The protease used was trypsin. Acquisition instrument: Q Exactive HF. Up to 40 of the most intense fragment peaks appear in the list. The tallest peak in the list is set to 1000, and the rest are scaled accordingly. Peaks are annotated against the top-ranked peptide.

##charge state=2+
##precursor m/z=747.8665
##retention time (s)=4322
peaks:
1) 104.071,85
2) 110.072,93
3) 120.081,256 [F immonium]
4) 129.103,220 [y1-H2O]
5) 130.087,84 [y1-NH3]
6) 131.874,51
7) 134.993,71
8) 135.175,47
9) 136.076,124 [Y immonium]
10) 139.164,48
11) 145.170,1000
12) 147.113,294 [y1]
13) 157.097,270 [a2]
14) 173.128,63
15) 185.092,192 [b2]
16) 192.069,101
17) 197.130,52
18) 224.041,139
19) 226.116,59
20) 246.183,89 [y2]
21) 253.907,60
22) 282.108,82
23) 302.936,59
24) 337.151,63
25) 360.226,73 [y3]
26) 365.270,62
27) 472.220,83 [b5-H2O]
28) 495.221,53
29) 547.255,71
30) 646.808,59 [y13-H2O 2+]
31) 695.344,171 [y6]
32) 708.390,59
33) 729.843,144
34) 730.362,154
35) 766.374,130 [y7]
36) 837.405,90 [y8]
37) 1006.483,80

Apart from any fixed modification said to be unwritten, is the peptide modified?
No, there is none to report.

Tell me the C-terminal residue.
That is lysine (K).

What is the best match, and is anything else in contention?
SPFTGPAAAYGDNVK [secure, 99%]

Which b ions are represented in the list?
b2.